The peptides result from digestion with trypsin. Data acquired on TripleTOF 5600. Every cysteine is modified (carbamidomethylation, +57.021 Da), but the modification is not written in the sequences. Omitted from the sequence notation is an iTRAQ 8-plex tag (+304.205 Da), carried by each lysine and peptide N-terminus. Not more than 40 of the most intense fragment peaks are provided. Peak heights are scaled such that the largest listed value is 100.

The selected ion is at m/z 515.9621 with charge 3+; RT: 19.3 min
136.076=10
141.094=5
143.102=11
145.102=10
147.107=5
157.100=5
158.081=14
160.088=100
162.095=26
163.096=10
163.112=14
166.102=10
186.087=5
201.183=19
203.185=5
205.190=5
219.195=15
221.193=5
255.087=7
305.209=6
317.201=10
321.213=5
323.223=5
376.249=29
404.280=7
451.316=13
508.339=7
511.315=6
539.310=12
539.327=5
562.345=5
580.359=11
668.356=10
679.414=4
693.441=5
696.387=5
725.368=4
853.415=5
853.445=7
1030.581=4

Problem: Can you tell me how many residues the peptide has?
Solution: 8 residues.

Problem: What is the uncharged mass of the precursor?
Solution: Applying (m/z − 1.00728) × 3 yields 1544.864 Da.

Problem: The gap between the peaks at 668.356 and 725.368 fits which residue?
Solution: Taking the difference yields 57.012, in agreement with glycine (G), residue mass 57.021.

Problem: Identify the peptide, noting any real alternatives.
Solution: AYEGQIEK, probability 99%

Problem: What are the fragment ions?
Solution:
  451.316 y(1)
  580.359 y(2)
  693.441 y(3)
  376.249 b(1)
  539.310 b(2)
  668.356 b(3)
  725.368 b(4)
  853.445 b(5)
  562.345 y(2)-H2O
  511.315 a(2)
  136.076 imm Y
  305.209 tag ion

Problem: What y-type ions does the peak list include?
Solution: y1, y2 and y3.